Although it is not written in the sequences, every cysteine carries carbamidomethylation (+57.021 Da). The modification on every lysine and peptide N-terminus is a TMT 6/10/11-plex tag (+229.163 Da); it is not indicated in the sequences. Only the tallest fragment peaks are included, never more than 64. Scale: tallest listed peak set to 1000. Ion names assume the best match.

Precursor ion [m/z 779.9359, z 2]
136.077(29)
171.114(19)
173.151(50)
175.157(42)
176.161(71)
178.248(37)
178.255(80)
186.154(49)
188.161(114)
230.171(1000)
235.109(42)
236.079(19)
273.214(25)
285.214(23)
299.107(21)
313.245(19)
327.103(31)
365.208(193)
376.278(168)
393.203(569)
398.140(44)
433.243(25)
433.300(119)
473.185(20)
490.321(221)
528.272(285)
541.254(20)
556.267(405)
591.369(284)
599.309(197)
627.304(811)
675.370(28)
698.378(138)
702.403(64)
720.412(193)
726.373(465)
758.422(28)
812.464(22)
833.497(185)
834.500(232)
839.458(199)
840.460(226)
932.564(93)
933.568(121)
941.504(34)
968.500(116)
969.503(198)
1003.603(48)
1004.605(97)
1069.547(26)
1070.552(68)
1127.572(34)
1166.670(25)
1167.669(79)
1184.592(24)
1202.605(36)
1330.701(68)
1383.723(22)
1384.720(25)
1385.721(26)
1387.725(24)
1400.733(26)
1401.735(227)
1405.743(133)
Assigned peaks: y1+ (376.278), y2+ (433.300), y3+ (490.321), y4+ (591.369), y5+ (720.412), y6+ (833.497), y7+ (932.564), y8+ (1003.603), y9+ (1166.670), b1+ (393.203), b2+ (556.267), b3+ (627.304), b4+ (726.373), b5+ (839.458), b6+ (968.500), b7+ (1069.547), y5-H2O+ (702.403), a1+ (365.208), a2+ (528.272), a3+ (599.309), a4+ (698.378), int AV (171.114), int YA (235.109), imm Y (136.077), cleaved tag (230.171)
Suggested sequence: M[Dioxidation]YAVIETGGK
Match confidence: strong, 90%
Modifications: dioxidation on M1
Error: +6.0 ppm
Share of listed intensity explained: 70%
Protein match: Large ribosomal subunit protein bL21 (rplU, B8FUS3)
Protein positions: 1-10
Protein's organism: Desulfitobacterium hafniense

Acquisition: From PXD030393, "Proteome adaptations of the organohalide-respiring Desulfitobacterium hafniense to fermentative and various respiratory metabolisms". The sample comes from Desulfitobacterium hafniense DCB-2. Protein digestion was performed with trypsin. Recorded with HCD fragmentation (instrument: Orbitrap Fusion Lumos).